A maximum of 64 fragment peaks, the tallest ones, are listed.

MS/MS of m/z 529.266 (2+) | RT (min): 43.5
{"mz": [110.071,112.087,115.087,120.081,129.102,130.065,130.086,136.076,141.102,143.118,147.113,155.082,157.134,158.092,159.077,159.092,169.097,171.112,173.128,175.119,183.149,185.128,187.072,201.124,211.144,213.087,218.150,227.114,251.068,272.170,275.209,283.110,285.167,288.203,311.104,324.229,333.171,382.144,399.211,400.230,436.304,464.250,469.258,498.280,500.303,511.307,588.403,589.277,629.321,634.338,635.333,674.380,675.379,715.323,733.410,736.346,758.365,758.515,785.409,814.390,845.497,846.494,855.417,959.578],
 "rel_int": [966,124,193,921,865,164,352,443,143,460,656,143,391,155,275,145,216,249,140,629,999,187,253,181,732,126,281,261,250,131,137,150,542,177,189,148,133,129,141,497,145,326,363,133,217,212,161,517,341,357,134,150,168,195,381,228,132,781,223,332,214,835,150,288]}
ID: SRVMDFFR (0.99)
Calculated mass: 1056.5175 Da | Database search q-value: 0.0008 | Precursor neutral mass: 1056.517 Da
Peak labels: imm(R-17) at 112.087 | imm(F) at 120.081 | y1-17 at 158.092 | y1 at 175.119 | b2-17 at 227.114 | y3 at 469.258 | b5 at 589.277 | y5 at 715.323 | b6 at 736.346 | y6 at 814.390

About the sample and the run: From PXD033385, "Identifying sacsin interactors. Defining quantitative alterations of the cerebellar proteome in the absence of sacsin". The study's record names Homo sapiens and Mus musculus. Conditions of this sample: strain: C57BL/6; material: cerebellum; genotype: wild type; extract: whole tissue lysate (8 M urea); method: Orbitrap Exploris 480. Digestion was done with trypsin. Fragmentation type: HCD.